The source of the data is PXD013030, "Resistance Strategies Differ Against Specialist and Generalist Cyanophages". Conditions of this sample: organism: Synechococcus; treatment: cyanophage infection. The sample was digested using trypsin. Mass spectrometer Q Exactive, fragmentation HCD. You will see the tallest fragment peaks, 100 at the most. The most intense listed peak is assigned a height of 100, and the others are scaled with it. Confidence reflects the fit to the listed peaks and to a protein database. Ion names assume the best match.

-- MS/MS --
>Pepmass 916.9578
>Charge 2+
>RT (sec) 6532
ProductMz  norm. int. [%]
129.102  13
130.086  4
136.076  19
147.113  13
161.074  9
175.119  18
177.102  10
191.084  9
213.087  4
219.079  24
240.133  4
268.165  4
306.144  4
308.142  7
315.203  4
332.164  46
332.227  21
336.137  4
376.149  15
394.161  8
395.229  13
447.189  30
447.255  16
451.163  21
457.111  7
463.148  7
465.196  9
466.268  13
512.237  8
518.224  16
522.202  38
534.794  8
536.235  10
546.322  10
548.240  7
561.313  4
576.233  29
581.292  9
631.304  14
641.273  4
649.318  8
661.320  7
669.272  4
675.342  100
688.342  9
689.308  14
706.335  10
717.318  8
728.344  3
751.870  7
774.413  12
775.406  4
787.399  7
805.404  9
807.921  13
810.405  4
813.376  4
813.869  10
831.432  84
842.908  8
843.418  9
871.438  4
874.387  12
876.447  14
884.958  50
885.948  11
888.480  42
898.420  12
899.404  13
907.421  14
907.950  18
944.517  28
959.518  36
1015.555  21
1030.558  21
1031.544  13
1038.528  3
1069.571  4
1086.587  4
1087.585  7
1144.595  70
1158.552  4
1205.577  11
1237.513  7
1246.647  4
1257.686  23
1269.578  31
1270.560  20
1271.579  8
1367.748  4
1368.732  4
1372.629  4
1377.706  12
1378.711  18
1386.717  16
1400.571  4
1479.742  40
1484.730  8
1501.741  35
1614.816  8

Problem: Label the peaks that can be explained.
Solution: 129.102 y1-H2O | 130.086 y1-NH3 | 147.113 y1 | 191.084 a2 | 219.079 b2 | 268.165 b3-CH4SO | 315.203 y3-NH3 | 332.164 b3 | 332.227 y3 | 447.189 b4 | 447.255 y4 | 512.237 b5-CH4SO | 546.322 y5 | 548.240 a5 | 576.233 b5 | 661.320 a6 | 689.308 b6 | 807.921 y16 2+ | 871.438 y9-NH3 | 874.387 b8 | 884.958 p-CH4SO 2+ | 888.480 y9 | 907.950 p-H2O 2+ | 959.518 y10 | 1030.558 y11 | 1144.595 y12 | 1158.552 b12 | 1257.686 y13 | 1269.578 b13-H2O | 1270.560 b13-NH3 | 1368.732 y14-H2O | 1386.717 y14 | 1484.730 y15-NH3 | 1501.741 y15 | 1614.816 y16

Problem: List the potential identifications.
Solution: M(+15.99)AIDEINAAGGVEVDGKK
Match confidence: very strong

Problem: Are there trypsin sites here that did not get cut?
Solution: 1: after K17.

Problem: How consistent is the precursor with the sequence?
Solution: The calculated m/z is 916.9566, so the error is +1.3 ppm.

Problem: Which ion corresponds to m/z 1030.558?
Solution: Identity of m/z 1030.558: y11 - the last 11 residues (AAGGVEVDGKK), charge 1+.